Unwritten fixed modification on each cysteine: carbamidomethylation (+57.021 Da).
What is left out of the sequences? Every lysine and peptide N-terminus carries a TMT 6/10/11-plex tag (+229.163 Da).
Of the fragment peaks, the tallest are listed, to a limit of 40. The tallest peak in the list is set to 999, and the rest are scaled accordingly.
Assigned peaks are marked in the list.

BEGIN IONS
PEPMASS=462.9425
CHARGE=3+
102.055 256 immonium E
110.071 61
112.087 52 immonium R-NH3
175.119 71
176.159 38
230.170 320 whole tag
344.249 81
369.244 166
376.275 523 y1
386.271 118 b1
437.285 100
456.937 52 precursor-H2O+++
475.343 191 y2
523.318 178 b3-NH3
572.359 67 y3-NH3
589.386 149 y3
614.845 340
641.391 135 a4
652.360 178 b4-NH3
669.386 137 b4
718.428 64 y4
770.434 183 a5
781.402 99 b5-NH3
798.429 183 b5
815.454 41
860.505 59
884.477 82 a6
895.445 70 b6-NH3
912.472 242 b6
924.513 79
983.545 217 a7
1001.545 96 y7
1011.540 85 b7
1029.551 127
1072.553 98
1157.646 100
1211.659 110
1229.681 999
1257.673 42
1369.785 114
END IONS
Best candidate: RPGEENVK (confident)
Modified residues: only the fixed ones | Theoretical neutral mass: 1385.8033 Da | Precursor error: +1.7 ppm | Cleavages seen: 5 of 7 | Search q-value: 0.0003

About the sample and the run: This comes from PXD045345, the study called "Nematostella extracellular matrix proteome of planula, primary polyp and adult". Species of origin: Nematostella vectensis. Experimental condition: material: decellularized mesoglea (extracellular matrix). Protease: trypsin. The instrument used was Q Exactive.